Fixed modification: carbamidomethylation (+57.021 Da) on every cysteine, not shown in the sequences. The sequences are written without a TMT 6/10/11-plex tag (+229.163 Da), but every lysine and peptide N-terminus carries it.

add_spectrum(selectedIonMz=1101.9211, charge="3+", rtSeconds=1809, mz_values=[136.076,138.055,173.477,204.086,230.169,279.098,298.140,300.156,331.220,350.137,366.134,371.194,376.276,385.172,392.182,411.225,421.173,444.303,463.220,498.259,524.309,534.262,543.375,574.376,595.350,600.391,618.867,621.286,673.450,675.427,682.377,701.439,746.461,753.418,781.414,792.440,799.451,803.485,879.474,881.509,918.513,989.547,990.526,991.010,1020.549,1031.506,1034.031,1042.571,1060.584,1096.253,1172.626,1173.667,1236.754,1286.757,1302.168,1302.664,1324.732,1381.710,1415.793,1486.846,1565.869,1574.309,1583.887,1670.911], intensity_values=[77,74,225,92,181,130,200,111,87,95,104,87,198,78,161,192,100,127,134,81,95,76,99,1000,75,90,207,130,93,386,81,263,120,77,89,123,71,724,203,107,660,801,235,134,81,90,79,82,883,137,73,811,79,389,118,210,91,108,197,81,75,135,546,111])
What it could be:
- TIVGTPYYLSPELCEDKPYNEK [fairly high, 90%]
PTMs: only the fixed ones
Precursor mass error: +1.9 ppm
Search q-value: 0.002
Source protein: non-specific serine/threonine protein kinase (CHLRE_05g232750v5, Q6UPR2)
Organism: Chlamydomonas reinhardtii
Order not shown by the fragments: P6-L9, P11-D16, P18-E21
Annotated peaks: 136.076 (Imm-Y), 230.169 (intact tag), 331.220 (b1), 376.276 (y1), 444.303 (b2), 543.375 (b3), 600.391 (b4), 618.867 (y6^2), 673.450 (a5), 701.439 (b5), 879.474 (y5), 990.526 (y12^2), 1034.031 (y13^2), 1096.253 (prec-17^3), 1236.754 (y6), 1302.168 (y17^2), 1302.664 (y17^2 isotope), 1324.732 (b10)

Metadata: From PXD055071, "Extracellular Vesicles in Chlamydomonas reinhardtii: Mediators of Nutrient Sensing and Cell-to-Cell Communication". The sample analysed here came from Chlamydomonas reinhardtii. The sample: material: extracellular vesicles from culture medium. The protein sample was treated with trypsin for digestion. Spectra were acquired by HCD fragmentation; the instrument was Orbitrap Fusion.